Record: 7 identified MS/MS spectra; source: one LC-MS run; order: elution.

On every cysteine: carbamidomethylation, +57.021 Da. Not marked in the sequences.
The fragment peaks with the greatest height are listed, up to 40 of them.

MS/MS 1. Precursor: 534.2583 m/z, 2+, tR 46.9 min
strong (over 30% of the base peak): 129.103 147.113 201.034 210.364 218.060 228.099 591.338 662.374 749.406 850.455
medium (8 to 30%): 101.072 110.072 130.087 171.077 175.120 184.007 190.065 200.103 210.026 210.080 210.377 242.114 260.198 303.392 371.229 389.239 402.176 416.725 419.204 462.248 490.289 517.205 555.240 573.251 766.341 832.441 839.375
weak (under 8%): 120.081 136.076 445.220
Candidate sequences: {"GCTSATTEIK": "confident, 99%"}
Peak labels: 147.113 is y1; 260.198 is y2; 389.239 is y3; 490.289 is y4; 591.338 is y5; 662.374 is y6; 749.406 is y7; 850.455 is y8; 218.060 is b2; 129.103 is y1-H2O; 130.087 is y1-NH3; 371.229 is y3-H2O; 832.441 is y8-H2O; 416.725 is y8-H2O^2+; 190.065 is a2

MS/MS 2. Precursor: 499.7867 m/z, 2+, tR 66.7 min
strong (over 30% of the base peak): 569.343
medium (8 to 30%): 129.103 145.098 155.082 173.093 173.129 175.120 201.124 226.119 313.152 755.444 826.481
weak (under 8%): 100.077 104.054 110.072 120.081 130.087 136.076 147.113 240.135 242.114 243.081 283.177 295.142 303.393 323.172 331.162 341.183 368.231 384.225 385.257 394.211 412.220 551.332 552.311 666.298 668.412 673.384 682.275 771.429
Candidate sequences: {"ATASVPSPIR": "confident, 99%"}
Peak labels: 175.120 is y1; 385.257 is y3; 569.343 is y5; 668.412 is y6; 755.444 is y7; 826.481 is y8; 173.093 is b2; 331.162 is b4; 368.231 is y3-NH3; 551.332 is y5-H2O; 552.311 is y5-NH3; 155.082 is b2-H2O; 226.119 is b3-H2O; 313.152 is b4-H2O; 412.220 is b5-H2O; 145.098 is a2

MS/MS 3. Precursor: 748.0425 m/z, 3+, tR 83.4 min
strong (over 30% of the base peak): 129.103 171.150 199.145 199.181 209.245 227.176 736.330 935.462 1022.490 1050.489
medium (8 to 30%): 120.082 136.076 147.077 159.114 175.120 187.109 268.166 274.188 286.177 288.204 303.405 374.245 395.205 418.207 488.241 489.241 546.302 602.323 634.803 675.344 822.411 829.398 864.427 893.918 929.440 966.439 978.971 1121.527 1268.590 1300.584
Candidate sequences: {"VVSVAETQKDESFFEKNER": "confident, 99%"}
Peak labels: 175.120 is y1; 418.207 is y3; 546.302 is y4; 675.344 is y5; 822.411 is y6; 1300.584 is y10; 829.398 is y13^2+; 893.918 is y14^2+; 929.440 is y15^2+; 978.971 is y16^2+; 1022.490 is y17^2+; 199.145 is b2; 286.177 is b3; 268.166 is b3-H2O; 171.150 is a2; 159.114 is int VS-CO; 187.109 is int VS; 120.082 is immonium F

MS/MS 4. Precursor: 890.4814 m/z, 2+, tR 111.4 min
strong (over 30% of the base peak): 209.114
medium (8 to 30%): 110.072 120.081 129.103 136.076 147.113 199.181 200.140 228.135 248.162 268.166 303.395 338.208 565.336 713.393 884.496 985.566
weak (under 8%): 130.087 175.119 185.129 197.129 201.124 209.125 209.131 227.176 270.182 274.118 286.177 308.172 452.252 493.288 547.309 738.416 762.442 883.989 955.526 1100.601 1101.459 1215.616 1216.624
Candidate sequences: {"(-17.03)-QILNIDDPKNVDAITK": "confident, 99%"}
Peak labels: 147.113 is y1; 248.162 is y2; 547.309 is y5; 985.566 is y9; 493.288 is y9^2+; 1100.601 is y10; 1215.616 is y11; 338.208 is b3; 452.252 is b4; 565.336 is b5; 129.103 is y1-H2O; 130.087 is y1-NH3; 1216.624 is b11-NH3; 197.129 is a2; 268.166 is int AIT-H2O; 286.177 is int AIT

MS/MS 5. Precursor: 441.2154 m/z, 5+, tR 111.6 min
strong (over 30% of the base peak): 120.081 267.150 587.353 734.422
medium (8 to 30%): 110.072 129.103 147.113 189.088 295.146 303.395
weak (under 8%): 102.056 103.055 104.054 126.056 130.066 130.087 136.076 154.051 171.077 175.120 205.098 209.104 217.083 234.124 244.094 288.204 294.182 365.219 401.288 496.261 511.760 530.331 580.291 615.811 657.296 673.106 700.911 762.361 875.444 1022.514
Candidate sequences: {"SENEKNNGVAHFLEHMAFK": "confident, 99%"}
Peak labels: 147.113 is y1; 294.182 is y2; 365.219 is y3; 496.261 is y4; 762.361 is y6; 875.444 is y7; 1022.514 is y8; 511.760 is y8^2+; 580.291 is y9^2+; 615.811 is y10^2+; 217.083 is b2; 129.103 is y1-H2O; 130.087 is y1-NH3; 189.088 is a2; 209.104 is int AH; 244.094 is int EN; 102.056 is immonium E; 104.054 is immonium M; 110.072 is immonium H; 120.081 is immonium F

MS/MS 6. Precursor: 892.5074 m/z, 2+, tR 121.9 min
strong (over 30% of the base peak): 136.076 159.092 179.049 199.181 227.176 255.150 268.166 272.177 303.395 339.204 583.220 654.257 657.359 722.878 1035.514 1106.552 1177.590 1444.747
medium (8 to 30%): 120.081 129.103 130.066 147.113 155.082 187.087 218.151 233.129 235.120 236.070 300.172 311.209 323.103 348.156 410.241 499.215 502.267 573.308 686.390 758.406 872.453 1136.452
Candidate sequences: {"LLLPGLAAYNTPENVAK": "confident, 99%"}
Peak labels: 147.113 is y1; 218.151 is y2; 657.359 is y6; 758.406 is y7; 872.453 is y8; 1035.514 is y9; 1106.552 is y10; 1177.590 is y11; 1444.747 is y14; 722.878 is y14^2+; 227.176 is b2; 129.103 is y1-H2O; 199.181 is a2; 268.166 is int LPG; 339.204 is int PGLA; 410.241 is int PGLAA; 573.308 is int PGLAAY; 136.076 is immonium Y

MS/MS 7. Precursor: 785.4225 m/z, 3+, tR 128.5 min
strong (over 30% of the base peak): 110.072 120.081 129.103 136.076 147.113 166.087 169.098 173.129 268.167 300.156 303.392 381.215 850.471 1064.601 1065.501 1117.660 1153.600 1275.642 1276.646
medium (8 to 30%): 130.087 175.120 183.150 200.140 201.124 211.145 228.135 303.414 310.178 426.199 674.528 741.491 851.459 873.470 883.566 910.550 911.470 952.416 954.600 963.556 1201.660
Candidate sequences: {"VRQGNVQELEHTIGLAVEAYK": "fairly confident, 90%"}
Peak labels: 147.113 is y1; 310.178 is y2; 381.215 is y3; 850.471 is y8; 963.556 is y9; 1064.601 is y10; 1201.660 is y11; 911.470 is b8; 1153.600 is b10; 873.470 is b16^2+; 129.103 is y1-H2O; 130.087 is y1-NH3; 300.156 is int AVE; 110.072 is immonium H; 136.076 is immonium Y

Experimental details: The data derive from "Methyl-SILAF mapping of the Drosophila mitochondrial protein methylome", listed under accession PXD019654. Sample from Drosophila melanogaster. Cleaved with trypsin. Precursors were fragmented using HCD.